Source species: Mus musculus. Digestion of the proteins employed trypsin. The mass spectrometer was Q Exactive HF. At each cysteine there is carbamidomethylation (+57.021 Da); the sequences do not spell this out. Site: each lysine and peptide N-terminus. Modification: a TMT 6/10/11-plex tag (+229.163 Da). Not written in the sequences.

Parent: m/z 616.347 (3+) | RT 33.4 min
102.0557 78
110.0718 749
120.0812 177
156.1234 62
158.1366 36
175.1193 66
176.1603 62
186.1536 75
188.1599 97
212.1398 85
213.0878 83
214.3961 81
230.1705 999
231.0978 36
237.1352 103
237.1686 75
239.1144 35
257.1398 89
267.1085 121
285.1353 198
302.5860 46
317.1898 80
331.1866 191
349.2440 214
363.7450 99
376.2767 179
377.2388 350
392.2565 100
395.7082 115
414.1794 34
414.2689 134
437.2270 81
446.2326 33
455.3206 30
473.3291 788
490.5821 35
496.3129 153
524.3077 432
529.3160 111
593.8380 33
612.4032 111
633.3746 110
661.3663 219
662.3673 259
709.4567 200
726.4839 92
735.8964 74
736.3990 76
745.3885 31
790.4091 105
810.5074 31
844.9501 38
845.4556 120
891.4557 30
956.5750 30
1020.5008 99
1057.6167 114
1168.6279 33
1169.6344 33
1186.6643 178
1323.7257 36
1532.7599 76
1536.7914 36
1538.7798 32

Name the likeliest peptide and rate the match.
1. FFHETETPRPK [very strong, 99%]

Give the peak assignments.
immonium E (102.0557), immonium H (110.0718), immonium F (120.0812), internal ET-H2O (213.0878), intact tag (230.1705), internal ET (231.0978), y2++ (237.1686), internal HE-CO (239.1144), internal FH-CO (257.1398), internal HE (267.1085), internal FH (285.1353), b3++ (331.1866), a1+ (349.2440), y4++ (363.7450), y1+ (376.2767), b1+ (377.2388), b4++ (395.7082), internal FHE (414.1794), y5++ (414.2689), b5-H2O++ (437.2270), b5++ (446.2326), y2-H2O+ (455.3206), y2+ (473.3291), a2+ (496.3129), b2+ (524.3077), y7++ (529.3160), y8++ (593.8380), y3-NH3+ (612.4032), a3+ (633.3746), b3+ (661.3663), y9++ (662.3673), y4-NH3+ (709.4567), y4+ (726.4839), y10++ (735.8964), y10++ 13C (736.3990), b4+ (790.4091), y5-NH3+ (810.5074), b5+ (891.4557), y6+ (956.5750), b6+ (1020.5008), y7+ (1057.6167), y8-NH3+ (1169.6344), y8+ (1186.6643), y9+ (1323.7257)